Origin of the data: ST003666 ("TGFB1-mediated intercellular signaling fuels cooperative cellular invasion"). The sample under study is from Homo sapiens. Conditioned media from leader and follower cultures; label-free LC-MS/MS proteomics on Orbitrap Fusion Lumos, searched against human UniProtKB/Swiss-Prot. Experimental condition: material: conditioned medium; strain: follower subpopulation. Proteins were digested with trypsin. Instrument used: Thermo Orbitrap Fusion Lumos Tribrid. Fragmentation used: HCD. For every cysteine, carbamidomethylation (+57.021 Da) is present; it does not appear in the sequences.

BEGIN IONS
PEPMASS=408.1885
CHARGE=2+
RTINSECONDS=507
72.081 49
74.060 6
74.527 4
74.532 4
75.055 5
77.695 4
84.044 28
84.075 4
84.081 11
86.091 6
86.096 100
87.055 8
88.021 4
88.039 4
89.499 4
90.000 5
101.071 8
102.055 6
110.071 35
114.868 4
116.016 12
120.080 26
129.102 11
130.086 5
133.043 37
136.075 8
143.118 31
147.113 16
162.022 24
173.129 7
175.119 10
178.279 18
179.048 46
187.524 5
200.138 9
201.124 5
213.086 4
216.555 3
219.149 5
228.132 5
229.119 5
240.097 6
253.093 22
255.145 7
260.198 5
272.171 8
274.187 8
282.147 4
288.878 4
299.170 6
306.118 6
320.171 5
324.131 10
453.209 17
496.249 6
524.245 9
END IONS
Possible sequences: {"SLHDALC": "long shot, 35%", "SIHDALC": "long shot, 10%"}
The I/L forms fit the peaks equally well.
Observed mass: 814.362 Da
Interpreted peaks, taking the likeliest candidate:
- y1 +C, 179.048
- b2 +SL, 201.124
- b4 +HD, 453.209
- b5 +A, 524.245
- b3-H2O, 320.171
- a2, 173.129
- a5, 496.249
- HDA internal, 324.131
- imm(L/I), 86.096
- imm(D), 88.039
- imm(H), 110.071
- imm(C(cam)), 133.043